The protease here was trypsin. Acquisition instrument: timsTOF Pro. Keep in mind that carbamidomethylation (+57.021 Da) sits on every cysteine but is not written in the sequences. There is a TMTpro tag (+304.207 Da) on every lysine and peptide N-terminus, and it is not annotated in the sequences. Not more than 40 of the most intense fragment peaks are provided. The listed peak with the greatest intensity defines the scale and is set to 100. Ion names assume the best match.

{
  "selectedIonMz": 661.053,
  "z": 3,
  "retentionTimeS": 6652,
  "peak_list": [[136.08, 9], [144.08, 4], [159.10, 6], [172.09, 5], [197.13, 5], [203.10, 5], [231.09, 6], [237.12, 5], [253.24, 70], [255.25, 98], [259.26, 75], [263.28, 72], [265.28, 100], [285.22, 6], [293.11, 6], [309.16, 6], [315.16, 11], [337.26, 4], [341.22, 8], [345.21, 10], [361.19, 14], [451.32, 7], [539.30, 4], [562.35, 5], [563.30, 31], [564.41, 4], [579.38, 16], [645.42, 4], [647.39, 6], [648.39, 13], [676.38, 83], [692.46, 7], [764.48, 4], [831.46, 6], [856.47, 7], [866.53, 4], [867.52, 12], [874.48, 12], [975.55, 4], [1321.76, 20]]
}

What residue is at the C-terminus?
K (lysine).

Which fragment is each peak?
y_1 +K 451.32 | y_2 +Q 579.38 | y_3 +L 692.46 | y_5 +SS 866.53 | b_2 +EE 563.30 | b_3 +L 676.38 | b_5 +PT 874.48 | y_2-NH3 562.35 | b_5-H2O 856.47 | a_3 648.39

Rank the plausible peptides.
1) EELPTQISSLQK - 99%

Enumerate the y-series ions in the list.
y1, y2, y3 and y5.

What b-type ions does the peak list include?
b2, b3 and b5.